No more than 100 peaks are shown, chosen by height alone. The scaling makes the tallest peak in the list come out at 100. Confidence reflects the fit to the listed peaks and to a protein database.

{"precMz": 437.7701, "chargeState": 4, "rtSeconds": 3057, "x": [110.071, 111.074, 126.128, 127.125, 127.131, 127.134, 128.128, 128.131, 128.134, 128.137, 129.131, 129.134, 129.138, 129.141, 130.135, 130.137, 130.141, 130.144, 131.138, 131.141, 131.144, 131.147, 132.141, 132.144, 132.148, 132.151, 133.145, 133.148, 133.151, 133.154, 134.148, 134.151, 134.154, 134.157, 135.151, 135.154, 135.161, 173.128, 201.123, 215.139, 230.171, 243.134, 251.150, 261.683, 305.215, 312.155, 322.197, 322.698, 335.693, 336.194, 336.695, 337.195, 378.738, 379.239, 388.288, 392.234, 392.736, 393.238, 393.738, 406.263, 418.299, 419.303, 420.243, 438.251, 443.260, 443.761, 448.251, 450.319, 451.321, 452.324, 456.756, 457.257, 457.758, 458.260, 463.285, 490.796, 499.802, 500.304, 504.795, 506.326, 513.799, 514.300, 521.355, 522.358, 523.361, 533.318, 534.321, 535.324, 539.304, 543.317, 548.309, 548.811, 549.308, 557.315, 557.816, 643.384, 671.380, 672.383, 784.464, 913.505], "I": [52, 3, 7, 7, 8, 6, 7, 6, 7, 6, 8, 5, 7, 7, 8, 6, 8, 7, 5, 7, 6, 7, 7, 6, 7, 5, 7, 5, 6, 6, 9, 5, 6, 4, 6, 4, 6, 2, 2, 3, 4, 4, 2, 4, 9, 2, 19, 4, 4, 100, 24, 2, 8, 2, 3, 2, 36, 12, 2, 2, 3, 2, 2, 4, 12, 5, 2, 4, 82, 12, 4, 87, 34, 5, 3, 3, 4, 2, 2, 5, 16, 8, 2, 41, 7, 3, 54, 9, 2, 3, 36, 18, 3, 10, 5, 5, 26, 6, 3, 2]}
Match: [TMTpro]-TGAHLELSLAK[TMTpro]
Confidence in the match: very high, 99%
Calculated mass: 1747.0489 Da | Explained intensity: 90% | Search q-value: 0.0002 | Source protein: Vigilin (HDLBP, Q00341) | Taxon: Homo sapiens | Observed mass: 1747.051 Da
Annotation: H immonium = 110.071 | H immonium M+1 = 111.074 | tag reporter = 126.128 | tag reporter = 127.125 | tag reporter = 127.131 | tag reporter = 127.134 | tag reporter = 128.128 | tag reporter = 128.131 | tag reporter = 128.134 | tag reporter = 128.137 | tag reporter = 129.131 | tag reporter = 129.134 | tag reporter = 129.138 | tag reporter = 129.141 | tag reporter = 130.135 | tag reporter = 130.137 | tag reporter = 130.141 | tag reporter = 130.144 | tag reporter = 131.138 | tag reporter = 131.141 | tag reporter = 131.144 | tag reporter = 131.147 | tag reporter = 132.141 | tag reporter = 132.144 | tag reporter = 132.148 | tag reporter = 132.151 | tag reporter = 133.145 | tag reporter = 133.148 | tag reporter = 133.151 | tag reporter = 133.154 | tag reporter = 134.148 | tag reporter = 134.151 | tag reporter = 134.154 | tag reporter = 134.157 | tag reporter = 135.151 | tag reporter = 135.154 | tag reporter = 135.161 | internal LS-CO = 173.128 | internal LS = 201.123 | internal LE-CO = 215.139 | internal LE = 243.134 | internal HL = 251.150 | y2 2+ = 261.683 | tag ion = 305.215 | b4 2+ = 336.194 | b4 2+ M+1 = 336.695 | b4 2+ M+2 = 337.195 | b5 2+ = 392.736 | b5 2+ M+1 = 393.238 | b5 2+ M+2 = 393.738 | b1 = 406.263 | b6-H2O 2+ = 448.251 | y1 = 451.321 | y1 M+1 = 452.324 | b6 2+ = 457.257 | b6 2+ M+1 = 457.758 | b6 2+ M+2 = 458.260 | b2 = 463.285 | b7-H2O 2+ = 504.795 | a3 = 506.326 | b7 2+ = 513.799 | b7 2+ M+1 = 514.300 | y2 = 522.358 | y2 M+1 = 523.361 | b3 = 534.321 | b3 M+1 = 535.324 | b8-H2O 2+ = 548.309 | b8-H2O 2+ M+1 = 548.811 | b8-H2O 2+ M+2 = 549.308 | b8 2+ = 557.315 | b8 2+ M+1 = 557.816 | a4 = 643.384 | b4 = 671.380 | b4 M+1 = 672.383 | b5 = 784.464 | b6 = 913.505

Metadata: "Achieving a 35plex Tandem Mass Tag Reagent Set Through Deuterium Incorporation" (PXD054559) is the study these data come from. The sample was obtained from Homo sapiens. Conditions of this sample: material: cells. The enzyme used for digestion was trypsin. How were the ions fragmented? By HCD.